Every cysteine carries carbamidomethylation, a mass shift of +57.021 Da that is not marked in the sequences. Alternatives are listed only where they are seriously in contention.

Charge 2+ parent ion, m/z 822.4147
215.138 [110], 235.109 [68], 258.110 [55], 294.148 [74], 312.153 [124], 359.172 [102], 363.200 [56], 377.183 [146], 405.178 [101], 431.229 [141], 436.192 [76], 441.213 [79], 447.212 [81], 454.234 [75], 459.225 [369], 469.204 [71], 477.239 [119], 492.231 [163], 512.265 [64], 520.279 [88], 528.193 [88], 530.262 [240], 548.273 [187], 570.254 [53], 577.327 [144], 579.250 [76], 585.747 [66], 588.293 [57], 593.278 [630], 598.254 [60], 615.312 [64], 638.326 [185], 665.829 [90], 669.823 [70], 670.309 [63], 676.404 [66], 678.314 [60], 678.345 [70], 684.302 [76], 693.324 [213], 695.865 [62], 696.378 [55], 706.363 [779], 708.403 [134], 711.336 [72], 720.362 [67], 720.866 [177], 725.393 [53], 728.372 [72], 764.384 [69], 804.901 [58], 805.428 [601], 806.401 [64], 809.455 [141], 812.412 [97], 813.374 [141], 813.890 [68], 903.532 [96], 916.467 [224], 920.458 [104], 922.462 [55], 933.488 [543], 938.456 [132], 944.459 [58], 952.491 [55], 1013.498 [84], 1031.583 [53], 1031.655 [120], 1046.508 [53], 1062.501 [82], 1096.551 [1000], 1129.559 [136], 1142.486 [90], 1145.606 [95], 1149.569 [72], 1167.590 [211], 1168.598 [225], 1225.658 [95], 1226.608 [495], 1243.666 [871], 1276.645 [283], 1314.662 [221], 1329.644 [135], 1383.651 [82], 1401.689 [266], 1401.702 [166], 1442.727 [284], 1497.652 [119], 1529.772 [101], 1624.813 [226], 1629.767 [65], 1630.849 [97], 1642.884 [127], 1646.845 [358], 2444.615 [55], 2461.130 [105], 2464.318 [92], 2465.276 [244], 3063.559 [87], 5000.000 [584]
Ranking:
1. EISFAYQVLTDETK	99%
Mods: none | Molecular formula: C74H114N16O26 | Theoretical neutral mass: 1642.8090 Da | Precursor error: +3.5 ppm | Backbone bonds with an ion: 9 of 13 | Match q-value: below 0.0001 | Measured neutral mass: 1642.815 Da
Fragment matches:
492.23  y4
593.28  y5 +T
706.36  y6 +L
805.43  y7 +V
933.49  y8 +Q
1096.55  y9 +Y
1167.59  y10 +A
1314.66  y11 +F
1401.69  y12 +S
477.24  b4
548.27  b5 +A
711.34  b6 +Y
938.46  b8 +QV
916.47  y8-NH3
1149.57  y10-H2O
312.15  b3-H2O
459.23  b4-H2O
530.26  b5-H2O
693.32  b6-H2O
920.46  b8-H2O
215.14  a2
520.28  a5
235.11  internal SF
1168.60  y10 isotope

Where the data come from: The analysed material came from Adineta vaga. Recorded for this sample: material: whole animal soluble protein extract. Digestion enzyme: trypsin. Spectra from timsTOF Pro.